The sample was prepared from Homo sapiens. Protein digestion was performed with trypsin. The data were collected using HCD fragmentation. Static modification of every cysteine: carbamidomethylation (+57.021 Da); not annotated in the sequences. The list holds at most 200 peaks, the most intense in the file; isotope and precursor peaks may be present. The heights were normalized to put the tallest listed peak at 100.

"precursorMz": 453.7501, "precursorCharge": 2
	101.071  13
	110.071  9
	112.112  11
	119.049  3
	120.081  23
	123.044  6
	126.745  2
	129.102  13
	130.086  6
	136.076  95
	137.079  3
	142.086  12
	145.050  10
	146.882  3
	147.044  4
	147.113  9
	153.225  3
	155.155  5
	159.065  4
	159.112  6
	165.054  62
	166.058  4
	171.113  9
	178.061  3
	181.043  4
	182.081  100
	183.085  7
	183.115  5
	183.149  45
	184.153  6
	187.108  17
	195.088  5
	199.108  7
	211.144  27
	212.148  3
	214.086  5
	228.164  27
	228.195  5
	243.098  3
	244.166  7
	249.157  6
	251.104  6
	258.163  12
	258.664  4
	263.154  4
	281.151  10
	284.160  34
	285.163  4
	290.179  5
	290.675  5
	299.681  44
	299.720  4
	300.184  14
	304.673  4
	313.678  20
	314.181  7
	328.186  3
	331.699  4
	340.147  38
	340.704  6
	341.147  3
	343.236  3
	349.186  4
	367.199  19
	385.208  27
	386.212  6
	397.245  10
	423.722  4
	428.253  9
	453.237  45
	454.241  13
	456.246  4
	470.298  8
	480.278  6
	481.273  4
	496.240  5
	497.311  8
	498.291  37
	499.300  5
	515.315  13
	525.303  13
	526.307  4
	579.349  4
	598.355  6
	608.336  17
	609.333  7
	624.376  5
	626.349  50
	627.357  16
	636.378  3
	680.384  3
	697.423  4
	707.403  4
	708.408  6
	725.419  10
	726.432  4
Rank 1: KLTPGEVY
Estimated confidence: probable
Mods: none
Cleavages seen: 4 of 7
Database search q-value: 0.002
Taxon: Homo sapiens
Observed mass: 905.486 Da
Peptide ends: one end was not made by the enzyme
Assigned peaks: 136.076 imm. Y, 137.079 imm. Y M+1, 182.081 y1, 183.085 y1 M+1, 249.157 b5(2+), 281.151 y2, 304.673 b6-H2O(2+), 313.678 b6(2+), 314.181 b6(2+) M+1, 343.236 b3, 480.278 b5-NH3, 497.311 b5, 598.355 a6, 608.336 b6-H2O, 626.349 b6, 627.357 b6 M+1, 697.423 a7, 707.403 b7-H2O, 725.419 b7